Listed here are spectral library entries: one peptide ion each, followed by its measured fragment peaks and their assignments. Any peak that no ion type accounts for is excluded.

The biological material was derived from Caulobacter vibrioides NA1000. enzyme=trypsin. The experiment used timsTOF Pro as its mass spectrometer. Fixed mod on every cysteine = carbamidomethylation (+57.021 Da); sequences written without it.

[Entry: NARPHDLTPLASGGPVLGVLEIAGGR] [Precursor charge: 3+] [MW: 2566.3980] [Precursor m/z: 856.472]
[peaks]
[1696.903,100%] (b17); [871.501,79%] (y9); [1387.698,75%] (b14); [1186.627,67%] (b11); [1583.827,60%] (b16);
[1662.960,36%] (y18); [602.325,25%] (y6); [360.201,23%] (y4); [591.357,22%] (y12++ isotope); [984.588,19%] (y10);
[590.857,18%] (y12++); [1237.718,17%] (y13); [2095.104,17%] (b21); [715.408,16%] (y7); [473.284,15%] (y5);
[691.396,15%] (y15++); [1255.633,15%] (b12-H2O); [1294.749,9%] (y14); [289.162,9%] (y3); [685.353,9%] (b14-H2O++);
[877.459,9%] (b18++); [665.846,9%] (b13++); [637.840,8%] (b12++ isotope); [637.334,7%] (b12++); [814.463,7%] (y8);
[1180.703,7%] (y12); [444.223,7%] (b8-H2O++); [887.451,6%] (b8-H2O)
END
Match confidence: firm